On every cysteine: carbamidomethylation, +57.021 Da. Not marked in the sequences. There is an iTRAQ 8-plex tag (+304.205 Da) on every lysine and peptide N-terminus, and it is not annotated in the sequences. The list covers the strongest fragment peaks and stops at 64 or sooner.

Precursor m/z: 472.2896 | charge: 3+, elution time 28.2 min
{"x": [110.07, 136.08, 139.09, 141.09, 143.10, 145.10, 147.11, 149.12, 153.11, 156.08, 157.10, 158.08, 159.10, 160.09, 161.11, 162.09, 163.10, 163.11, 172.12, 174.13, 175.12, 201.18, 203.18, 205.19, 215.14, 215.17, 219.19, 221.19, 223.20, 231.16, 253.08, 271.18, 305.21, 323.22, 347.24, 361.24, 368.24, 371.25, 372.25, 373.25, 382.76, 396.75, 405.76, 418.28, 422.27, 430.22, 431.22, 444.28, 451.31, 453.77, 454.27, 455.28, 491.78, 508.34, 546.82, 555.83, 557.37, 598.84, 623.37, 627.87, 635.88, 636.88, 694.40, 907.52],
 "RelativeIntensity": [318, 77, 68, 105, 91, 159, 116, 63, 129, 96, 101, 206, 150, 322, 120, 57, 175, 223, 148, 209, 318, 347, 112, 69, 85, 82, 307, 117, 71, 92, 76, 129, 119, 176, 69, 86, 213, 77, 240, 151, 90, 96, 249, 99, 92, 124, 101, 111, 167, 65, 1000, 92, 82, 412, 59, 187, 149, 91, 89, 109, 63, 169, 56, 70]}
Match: RLFAN[Deamidated]GK
ID confidence: 98%
PTMs: deamidation on N5 | Calculated monoisotopic mass: 1413.8554 Da | Precursor error: -5.9 ppm | Share of listed intensity explained: 24% | Bond coverage: 5 of 6 | From protein: thioredoxin-disulfide reductase (NADPH) (C7M84_005499, A0A3R7N326) | Location: 453-459 | Taxon: Penaeus vannamei | Order not fixed by the main ion series: L2-F3
Peaks accounted for: 454.27 (b(5)++) | 508.34 (y(2)) | 451.31 (y(1)) | 557.37 (b(2)-NH3) | 305.21 (cleaved tag) | 396.75 (b(4)++) | 231.16 (b(1)++) | 623.37 (y(3)) | 361.24 (b(3)++) | 907.52 (b(5)) | 694.40 (y(4))

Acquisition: The biological source of the sample is Penaeus vannamei. Sample details: material: hepatopancreas; treatment: white spot syndrome virus infection; time: 12 h post infection. The protease here was trypsin. The mass spectrometer used for acquisition was Q Exactive HF.